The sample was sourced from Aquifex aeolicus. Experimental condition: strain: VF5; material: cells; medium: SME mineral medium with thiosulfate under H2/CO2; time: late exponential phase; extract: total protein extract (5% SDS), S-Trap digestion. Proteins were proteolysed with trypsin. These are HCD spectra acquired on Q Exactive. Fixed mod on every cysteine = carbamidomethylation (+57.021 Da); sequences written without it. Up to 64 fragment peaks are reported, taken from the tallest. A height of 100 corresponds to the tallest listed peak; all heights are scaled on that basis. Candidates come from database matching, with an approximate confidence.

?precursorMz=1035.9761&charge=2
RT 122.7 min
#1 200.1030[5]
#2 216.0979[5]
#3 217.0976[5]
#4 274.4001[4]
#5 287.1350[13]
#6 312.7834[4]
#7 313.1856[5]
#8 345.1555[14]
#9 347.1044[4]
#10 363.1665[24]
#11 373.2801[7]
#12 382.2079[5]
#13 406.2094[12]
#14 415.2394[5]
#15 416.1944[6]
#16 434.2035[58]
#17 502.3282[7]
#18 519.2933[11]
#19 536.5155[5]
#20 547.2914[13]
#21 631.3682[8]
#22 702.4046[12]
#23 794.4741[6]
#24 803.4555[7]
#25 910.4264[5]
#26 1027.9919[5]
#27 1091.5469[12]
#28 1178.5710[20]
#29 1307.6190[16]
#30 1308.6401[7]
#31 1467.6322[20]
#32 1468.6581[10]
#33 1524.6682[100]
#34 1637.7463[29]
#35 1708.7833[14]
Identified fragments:
m/z 373.2801: y3 +LLK
m/z 502.3282: y4 +E
m/z 631.3682: y5 +E
m/z 702.4046: y6 +A
m/z 803.4555: y7 +T
m/z 1091.5469: y9 +CQ
m/z 1178.5710: y10 +S
m/z 1307.6190: y11 +E
m/z 1467.6322: y12 +C
m/z 1524.6682: y13 +G
m/z 1637.7463: y14 +I
m/z 1708.7833: y15 +A
m/z 363.1665: b3 +FSQ
m/z 434.2035: b4 +A
m/z 547.2914: b5 +I
m/z 910.4264: y16-NH3^2
m/z 217.0976: b2-H2O
m/z 345.1555: b3-H2O
m/z 416.1944: b4-H2O
m/z 406.2094: a4
m/z 519.2933: a5
m/z 200.1030: internal-QA
m/z 216.0979: internal-SQ
m/z 287.1350: internal-SQA
m/z 313.1856: internal-QAI
m/z 347.1044: internal-GCE
Match: FSQAIGCESCQTAEELLK
P(correct): 99%
PTMs: only the fixed ones; Chemical formula: C86H139N23O32S2; Precursor mass error: -1.0 ppm; Intensity explained: 89%; Measured neutral mass: 2069.938 Da; Termini: one end was not made by the enzyme; Stretches of unproven order: F1-Q3, C10-Q11, L16-K18